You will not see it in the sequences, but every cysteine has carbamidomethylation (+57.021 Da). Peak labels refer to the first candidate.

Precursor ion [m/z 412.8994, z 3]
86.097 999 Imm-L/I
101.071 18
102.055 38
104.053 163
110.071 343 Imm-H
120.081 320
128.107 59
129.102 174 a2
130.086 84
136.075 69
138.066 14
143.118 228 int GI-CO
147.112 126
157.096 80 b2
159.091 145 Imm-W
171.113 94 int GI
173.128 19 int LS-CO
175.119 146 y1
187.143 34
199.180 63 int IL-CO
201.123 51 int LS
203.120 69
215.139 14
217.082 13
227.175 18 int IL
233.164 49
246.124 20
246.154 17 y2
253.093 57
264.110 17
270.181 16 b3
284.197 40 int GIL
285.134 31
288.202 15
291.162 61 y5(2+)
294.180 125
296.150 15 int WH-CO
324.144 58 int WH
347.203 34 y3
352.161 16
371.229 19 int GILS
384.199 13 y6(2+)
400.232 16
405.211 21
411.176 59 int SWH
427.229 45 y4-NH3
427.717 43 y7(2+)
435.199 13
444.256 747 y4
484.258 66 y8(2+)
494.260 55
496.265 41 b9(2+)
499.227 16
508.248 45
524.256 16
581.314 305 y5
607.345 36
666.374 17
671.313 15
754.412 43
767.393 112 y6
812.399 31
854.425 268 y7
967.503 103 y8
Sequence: VGILSWHPTAR
Probability: 99%
Error: -0.9 ppm | Intensity explained: 73% | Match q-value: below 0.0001 | Source protein: Coronin-6 (Coro6, Q920M5) | Protein's organism: Mus musculus | Neutral mass: 1235.676 Da | Stretches of unproven order: V1-G2

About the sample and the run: Species: Mus musculus. Sample conditions: material: whole brain lysate immunoprecipitate; treatment: anti-Gαo IP, GDP; dose: 100 µM nucleotide; extract: gel plug in-gel tryptic digest. Digested with trypsin. Spectrometer: Q Exactive Plus.